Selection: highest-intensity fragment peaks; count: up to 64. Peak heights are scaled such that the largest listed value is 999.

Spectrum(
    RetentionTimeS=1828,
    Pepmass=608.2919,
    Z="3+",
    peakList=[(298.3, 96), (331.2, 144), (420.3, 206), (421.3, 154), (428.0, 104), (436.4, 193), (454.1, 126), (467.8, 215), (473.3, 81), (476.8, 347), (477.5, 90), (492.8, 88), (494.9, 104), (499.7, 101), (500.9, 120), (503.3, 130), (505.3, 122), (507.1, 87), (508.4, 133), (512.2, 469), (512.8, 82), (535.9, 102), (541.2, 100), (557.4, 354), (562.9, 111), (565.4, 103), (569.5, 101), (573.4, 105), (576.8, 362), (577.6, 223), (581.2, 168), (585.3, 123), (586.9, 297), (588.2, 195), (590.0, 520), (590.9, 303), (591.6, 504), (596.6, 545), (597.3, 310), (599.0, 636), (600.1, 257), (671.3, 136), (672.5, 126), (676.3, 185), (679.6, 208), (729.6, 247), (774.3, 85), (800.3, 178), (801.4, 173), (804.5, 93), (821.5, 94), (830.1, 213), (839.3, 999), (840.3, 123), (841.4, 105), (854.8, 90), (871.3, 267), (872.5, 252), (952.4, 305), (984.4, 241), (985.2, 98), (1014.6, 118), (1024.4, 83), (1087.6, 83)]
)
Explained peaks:
331.2	y3 +ALK
557.4	y5 +PE
671.3	y6 +N
800.3	y7 +E
871.3	y8 +A
436.4	y8^2
984.4	y9 +I
492.8	y9^2
676.3	b6
839.3	b7 +Y
952.4	b8 +I
476.8	b8^2
512.2	b9^2 +A
576.8	b10^2 +E
840.3	b7 M+1
985.2	y9 M+1
Peptide candidates:
* QTSC(+57.02)QAYIAENPEALK (confidence 99%)
PTMs: carbamidomethylation on C4
Molecular formula: C77H123N21O28S
Calculated monoisotopic mass: 1821.8567 Da
Precursor error: -1.6 ppm
Explained intensity: 34%
Bonds covered: 7 of 15
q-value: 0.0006
Order not shown by the fragments: Q1-A6, P12-E13, A14-K16

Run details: The sample was sourced from Verticillium longisporum. Sample details: strain: Vl43; material: culture supernatant (exoproteome); medium: simulated xylem medium; time: 4 days in test medium after 4 days pre-culture. Peptides were produced with trypsin as the protease. The instrument was LTQ Orbitrap Velos, and the fragmentation method was CID. Fragment masses are of low resolution, good to about 0.5 m/z.